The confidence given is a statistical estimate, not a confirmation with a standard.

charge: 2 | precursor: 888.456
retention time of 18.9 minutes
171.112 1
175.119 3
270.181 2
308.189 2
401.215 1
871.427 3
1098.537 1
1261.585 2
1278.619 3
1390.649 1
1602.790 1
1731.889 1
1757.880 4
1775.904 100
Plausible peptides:
1. VAVVQ(+0.98)YSGTGQQRPER (prob. 0.85)
Chemical formula: C75H122N24O26
Calculated monoisotopic mass: 1774.8962 Da
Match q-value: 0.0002
Taxon: Homo sapiens
Measured neutral mass: 1774.897 Da
Ion assignments:
m/z 175.119: y1
m/z 401.215: y3
m/z 1278.619: y11
m/z 171.112: b2
m/z 270.181: b3
m/z 1098.537: y10-NH3
m/z 1261.585: y11-NH3
m/z 1775.904: p

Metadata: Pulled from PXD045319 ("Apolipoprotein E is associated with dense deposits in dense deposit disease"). The biological material was derived from Homo sapiens. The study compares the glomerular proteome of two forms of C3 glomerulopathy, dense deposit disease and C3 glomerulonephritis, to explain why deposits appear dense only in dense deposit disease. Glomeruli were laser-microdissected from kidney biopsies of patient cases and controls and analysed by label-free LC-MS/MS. Conditions of this sample: material: laser-microdissected glomeruli (FFPE kidney biopsy). Protease used: trypsin.